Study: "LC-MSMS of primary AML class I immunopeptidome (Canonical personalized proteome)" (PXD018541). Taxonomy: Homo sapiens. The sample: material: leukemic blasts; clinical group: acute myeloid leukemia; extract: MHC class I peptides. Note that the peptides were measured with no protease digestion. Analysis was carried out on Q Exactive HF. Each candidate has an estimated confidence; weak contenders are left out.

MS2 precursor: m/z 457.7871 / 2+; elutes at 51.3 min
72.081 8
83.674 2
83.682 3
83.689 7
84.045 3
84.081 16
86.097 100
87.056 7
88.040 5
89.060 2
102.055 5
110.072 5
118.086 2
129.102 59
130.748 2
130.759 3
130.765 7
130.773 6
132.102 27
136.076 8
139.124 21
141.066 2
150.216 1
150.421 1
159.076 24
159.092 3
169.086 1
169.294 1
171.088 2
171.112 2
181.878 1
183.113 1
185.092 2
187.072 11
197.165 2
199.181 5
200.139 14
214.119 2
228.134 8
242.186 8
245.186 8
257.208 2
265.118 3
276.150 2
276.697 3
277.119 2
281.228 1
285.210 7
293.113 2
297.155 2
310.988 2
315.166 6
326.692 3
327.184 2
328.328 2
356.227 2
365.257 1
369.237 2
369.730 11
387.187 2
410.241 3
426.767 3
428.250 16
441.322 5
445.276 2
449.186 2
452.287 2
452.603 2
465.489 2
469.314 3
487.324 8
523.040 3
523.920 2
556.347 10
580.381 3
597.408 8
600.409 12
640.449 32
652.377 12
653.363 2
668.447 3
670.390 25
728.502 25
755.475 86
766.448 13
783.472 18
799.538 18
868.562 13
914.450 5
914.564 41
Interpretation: DAKIKNII
Conf.: confident, 99%
Chemical formula: C41H75N11O12; Calculated mass: 913.5597 Da; Mass error: -0.0 ppm; Share of listed intensity explained: 65%; Cleavages seen: 7 of 7; Protein: Splicing factor C9orf78 (C9orf78, Q9NZ63); Residues the ladder does not order: none
Fragment ions: y1 at 132.102, y2 at 245.186, y4 at 487.324, y5 at 600.409, y6 at 728.502, y7 at 799.538, b2 at 187.072, b3 at 315.166, b4 at 428.250, b5 at 556.347, b6 at 670.390, b7 at 783.472, y4-H2O at 469.314, b3-H2O at 297.155, b4-H2O at 410.241, b6-H2O at 652.377, b6-NH3 at 653.363, b6-H2O²⁺ at 326.692, b6-NH3²⁺ at 327.184, b7-NH3 at 766.448, a1 at 88.040, a2 at 159.076, a7 at 755.475, p at 914.564, internal AK at 200.139, internal NI at 228.134, internal KI at 242.186, internal IKN at 356.227, internal AKIK at 441.322, immonium K-NH3 at 84.081, immonium L/I at 86.097, immonium N at 87.056